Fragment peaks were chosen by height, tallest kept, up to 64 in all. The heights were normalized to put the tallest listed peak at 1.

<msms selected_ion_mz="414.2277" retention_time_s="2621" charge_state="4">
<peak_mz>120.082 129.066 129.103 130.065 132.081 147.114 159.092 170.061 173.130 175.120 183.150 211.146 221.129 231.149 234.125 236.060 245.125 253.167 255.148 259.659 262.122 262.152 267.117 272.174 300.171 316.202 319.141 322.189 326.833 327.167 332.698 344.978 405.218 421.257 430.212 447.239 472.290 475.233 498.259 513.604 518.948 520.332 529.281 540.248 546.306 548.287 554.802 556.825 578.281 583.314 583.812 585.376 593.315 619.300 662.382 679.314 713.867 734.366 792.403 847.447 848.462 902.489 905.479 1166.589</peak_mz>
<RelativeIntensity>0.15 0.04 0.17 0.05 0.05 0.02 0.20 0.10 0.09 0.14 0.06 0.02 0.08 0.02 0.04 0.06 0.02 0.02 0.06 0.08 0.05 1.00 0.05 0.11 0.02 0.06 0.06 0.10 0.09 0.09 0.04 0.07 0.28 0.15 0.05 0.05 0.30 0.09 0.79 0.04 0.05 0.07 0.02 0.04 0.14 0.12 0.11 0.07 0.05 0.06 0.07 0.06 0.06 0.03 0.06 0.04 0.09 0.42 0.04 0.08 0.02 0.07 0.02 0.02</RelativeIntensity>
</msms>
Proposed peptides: {"VKNFGIWLRYDSR": "near certain, 99%"}
Modified residues: none
Mass error: +1.8 ppm
Share of listed intensity explained: 53%
Bond coverage: 9 of 12
Species: Homo sapiens
Measured neutral mass: 1652.882 Da
Order not fixed by the main ion series: N3-F4, L8-R9, Y10-D11
Interpreted peaks:
120.08: imm. F
159.09: imm. W
175.12: y1
211.15: b2-NH3
234.13: internal-NF-CO
245.13: y2-NH3
262.12: internal-NF
262.15: y2
300.17: internal-IW
319.14: internal-NFG
405.22: y6 2+
447.24: internal-KNFG
498.26: y7 2+
518.95: y12 3+
529.28: b5-NH3
540.25: y4
546.31: b5
548.29: internal-LRYD
554.80: y8 2+
583.31: y9 2+
583.81: y9 2+ 13C
679.31: y5-NH3
713.87: y11 2+
792.40: y6-NH3

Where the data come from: Sample origin: Homo sapiens. The digest was prepared with trypsin. Fragmentation mode: HCD.